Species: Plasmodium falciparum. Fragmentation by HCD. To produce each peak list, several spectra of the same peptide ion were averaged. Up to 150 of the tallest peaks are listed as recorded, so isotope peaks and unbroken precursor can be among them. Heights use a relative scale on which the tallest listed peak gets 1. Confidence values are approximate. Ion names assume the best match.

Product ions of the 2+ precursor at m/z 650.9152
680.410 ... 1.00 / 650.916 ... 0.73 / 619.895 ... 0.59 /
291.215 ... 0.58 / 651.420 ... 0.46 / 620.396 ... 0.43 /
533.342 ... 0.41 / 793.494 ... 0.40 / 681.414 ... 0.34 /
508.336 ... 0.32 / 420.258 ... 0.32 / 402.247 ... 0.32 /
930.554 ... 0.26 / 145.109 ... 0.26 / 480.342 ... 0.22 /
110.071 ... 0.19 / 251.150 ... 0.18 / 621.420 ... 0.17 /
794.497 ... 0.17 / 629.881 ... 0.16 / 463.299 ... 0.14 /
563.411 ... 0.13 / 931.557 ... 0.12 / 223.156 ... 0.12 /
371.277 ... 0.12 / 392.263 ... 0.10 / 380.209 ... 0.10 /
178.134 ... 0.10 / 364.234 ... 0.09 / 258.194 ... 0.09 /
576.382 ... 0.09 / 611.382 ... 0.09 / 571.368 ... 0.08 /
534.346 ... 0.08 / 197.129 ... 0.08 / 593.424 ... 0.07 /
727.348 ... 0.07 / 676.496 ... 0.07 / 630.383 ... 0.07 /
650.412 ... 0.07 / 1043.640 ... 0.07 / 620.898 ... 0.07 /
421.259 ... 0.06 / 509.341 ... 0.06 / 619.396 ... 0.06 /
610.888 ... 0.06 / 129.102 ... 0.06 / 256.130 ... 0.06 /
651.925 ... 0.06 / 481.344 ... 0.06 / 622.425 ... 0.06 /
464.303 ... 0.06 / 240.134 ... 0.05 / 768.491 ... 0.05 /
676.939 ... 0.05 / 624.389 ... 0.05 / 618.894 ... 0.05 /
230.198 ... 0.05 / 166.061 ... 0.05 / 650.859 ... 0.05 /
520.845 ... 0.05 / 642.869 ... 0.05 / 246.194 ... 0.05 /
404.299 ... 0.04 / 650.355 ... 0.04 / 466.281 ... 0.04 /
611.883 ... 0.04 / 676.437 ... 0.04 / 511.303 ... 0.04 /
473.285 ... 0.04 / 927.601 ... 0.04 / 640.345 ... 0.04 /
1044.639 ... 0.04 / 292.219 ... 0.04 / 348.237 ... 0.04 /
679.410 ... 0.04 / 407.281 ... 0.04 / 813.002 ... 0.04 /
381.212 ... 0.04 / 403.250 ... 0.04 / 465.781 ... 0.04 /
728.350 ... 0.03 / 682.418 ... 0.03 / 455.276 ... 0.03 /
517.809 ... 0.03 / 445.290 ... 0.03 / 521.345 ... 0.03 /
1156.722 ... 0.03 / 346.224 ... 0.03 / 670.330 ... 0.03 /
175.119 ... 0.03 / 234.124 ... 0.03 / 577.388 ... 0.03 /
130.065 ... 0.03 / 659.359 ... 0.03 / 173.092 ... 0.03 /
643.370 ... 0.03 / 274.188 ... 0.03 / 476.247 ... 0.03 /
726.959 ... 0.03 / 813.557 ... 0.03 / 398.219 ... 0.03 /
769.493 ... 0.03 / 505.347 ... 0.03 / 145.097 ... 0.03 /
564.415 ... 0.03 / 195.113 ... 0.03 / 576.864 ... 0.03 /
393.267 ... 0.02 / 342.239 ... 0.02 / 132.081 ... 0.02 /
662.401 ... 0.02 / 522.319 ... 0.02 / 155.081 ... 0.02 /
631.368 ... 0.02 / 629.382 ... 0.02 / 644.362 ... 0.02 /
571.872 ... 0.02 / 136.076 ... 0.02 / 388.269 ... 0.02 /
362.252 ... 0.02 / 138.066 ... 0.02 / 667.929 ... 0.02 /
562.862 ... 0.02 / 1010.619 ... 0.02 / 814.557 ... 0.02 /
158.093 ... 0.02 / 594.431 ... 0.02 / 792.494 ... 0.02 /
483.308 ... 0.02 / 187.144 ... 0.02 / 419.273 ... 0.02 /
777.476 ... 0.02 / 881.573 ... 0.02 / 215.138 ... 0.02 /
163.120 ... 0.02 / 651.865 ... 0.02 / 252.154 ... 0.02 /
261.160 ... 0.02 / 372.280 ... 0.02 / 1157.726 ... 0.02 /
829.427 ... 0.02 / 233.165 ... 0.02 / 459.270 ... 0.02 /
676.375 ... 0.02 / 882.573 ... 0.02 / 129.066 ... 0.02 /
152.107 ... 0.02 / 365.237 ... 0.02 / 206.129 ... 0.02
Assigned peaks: {"291.215": "y1+ +K[iTRAQ4plex]", "420.258": "y2+ +E", "533.342": "y3+ +I", "680.410": "y4+ +F", "793.494": "y5+ +I", "930.554": "y6+ +H", "465.781": "y6++", "1043.640": "y7+ +I", "522.319": "y7++", "258.194": "b1+ +[iTRAQ4plex]-I", "371.277": "b2+ +I", "508.336": "b3+ +H", "621.420": "b4+ +I", "768.491": "b5+ +F", "881.573": "b6+ +I", "1010.619": "b7+ +E", "274.188": "y1-NH3+", "402.247": "y2-H2O+", "662.401": "y4-H2O+", "230.198": "a1+", "480.342": "a3+", "593.424": "a4+", "650.916": "p++", "223.156": "internal-IH-CO", "233.165": "internal-IF-CO", "251.150": "internal-IH", "261.160": "internal-IF", "364.234": "internal-IHI", "398.219": "internal-HIF", "511.303": "internal-IHIF", "110.071": "imm(H)", "145.109": "cleaved tag", "252.154": "internal-IH isotope", "292.219": "y1+ isotope", "365.237": "internal-IHI isotope", "372.280": "b2+ isotope", "403.250": "y2-H2O+ isotope", "421.259": "y2+ isotope", "481.344": "a3+ isotope", "509.341": "b3+ isotope", "534.346": "y3+ isotope", "594.431": "a4+ isotope", "622.425": "b4+ isotope", "651.420": "p++ isotope", "651.925": "p++ 2nd isotope", "681.414": "y4+ isotope", "682.418": "y4+ 2nd isotope", "769.493": "b5+ isotope", "794.497": "y5+ isotope", "882.573": "b6+ isotope", "931.557": "y6+ isotope", "1044.639": "y7+ isotope"}
Call: [iTRAQ4plex]-IIHIFIEK[iTRAQ4plex]
Probability correct: 0.99
Mods: an iTRAQ 4-plex tag on the N-terminus and an iTRAQ 4-plex tag on K8; Elemental formula: C58[13C]6H105N13[15N]2O13; Matched intensity: 62%; Order not shown by the fragments: none